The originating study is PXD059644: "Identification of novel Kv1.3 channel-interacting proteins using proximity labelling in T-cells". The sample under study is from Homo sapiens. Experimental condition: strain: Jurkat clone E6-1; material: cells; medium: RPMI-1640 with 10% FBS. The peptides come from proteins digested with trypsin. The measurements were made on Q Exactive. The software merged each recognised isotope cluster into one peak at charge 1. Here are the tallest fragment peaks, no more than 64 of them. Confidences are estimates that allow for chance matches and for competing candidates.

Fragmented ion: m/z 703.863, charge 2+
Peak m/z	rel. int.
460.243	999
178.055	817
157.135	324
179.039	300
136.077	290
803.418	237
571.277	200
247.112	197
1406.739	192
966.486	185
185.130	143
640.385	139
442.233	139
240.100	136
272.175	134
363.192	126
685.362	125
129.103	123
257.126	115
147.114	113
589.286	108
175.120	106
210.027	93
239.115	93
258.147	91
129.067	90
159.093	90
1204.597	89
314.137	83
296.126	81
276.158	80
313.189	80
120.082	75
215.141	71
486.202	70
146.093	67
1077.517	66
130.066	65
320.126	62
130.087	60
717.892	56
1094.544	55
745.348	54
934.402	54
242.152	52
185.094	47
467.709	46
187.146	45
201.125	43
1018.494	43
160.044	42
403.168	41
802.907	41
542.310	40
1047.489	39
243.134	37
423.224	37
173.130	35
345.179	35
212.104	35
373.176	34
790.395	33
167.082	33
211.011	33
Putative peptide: ALQQYTLEPSEK
Assignment confidence: very strong
Modifications: none; Calculated mass: 1405.7089 Da; Share of listed intensity explained: 54%; Bonds covered: 9 of 11; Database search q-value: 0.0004
Peak assignments: 129.103 y1-H2O | 130.087 y1-NH3 | 136.077 imm Y | 147.114 y1 | 157.135 a2 | 167.082 internal-PS-H2O | 185.094 internal-PS | 185.130 b2 | 187.146 internal-TL-CO | 215.141 internal-TL | 242.152 internal-LQ | 243.134 internal-LE | 257.126 internal-QQ | 258.147 y2-H2O | 276.158 y2 | 296.126 internal-EPS-H2O | 313.189 b3 | 314.137 internal-EPS | 345.179 y3-H2O | 363.192 y3 | 442.233 y4-H2O | 460.243 y4 | 571.277 y5-H2O | 589.286 y5 | 803.418 y7 | 966.486 y8 | 1077.517 y9-NH3 | 1094.544 y9 | 1204.597 y10-H2O